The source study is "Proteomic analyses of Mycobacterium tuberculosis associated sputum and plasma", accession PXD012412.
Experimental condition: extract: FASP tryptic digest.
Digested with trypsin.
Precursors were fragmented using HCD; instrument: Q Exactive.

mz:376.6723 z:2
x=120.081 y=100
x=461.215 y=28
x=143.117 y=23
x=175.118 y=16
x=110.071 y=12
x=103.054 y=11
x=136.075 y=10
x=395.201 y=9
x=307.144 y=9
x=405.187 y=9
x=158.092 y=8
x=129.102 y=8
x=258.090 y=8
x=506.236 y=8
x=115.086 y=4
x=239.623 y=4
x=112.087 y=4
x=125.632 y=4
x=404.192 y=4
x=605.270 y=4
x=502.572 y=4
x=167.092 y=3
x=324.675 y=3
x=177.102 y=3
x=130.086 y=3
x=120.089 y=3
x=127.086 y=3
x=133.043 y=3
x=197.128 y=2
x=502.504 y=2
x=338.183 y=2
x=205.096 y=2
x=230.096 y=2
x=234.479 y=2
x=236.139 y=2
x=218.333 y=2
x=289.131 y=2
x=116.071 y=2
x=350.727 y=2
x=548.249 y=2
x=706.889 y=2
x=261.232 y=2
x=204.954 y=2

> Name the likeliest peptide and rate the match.
FGSGPC[Carbamidomethyl]K
ID confidence: 0.99
Next best: -

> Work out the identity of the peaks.
ion	m/z
y2 +C[Carbamidomethyl]K	307.144
y3 +P	404.192
y4 +G	461.215
y5 +S	548.249
y6 +G	605.270
b2 +FG	205.096
y1-H2O	129.102
y1-NH3	130.086
y2-H2O	289.131
a2	177.102
internal PC[Carbamidomethyl]-CO	230.096
internal PC[Carbamidomethyl]	258.090
Imm-F	120.081
Imm-C(cam)	133.043

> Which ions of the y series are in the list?
y2, y3, y4, y5 and y6.

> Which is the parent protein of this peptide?
Adipocyte plasma membrane-associated protein (APMAP, Q9HDC9, Homo sapiens), residues 135 to 141.

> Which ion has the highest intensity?
For m/z 120.081, the assignment is Imm-F: the immonium ion of phenylalanine.

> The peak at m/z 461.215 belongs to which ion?
Peak m/z 461.215 -> y4: the last 4 residues (GPCK), charge 1+.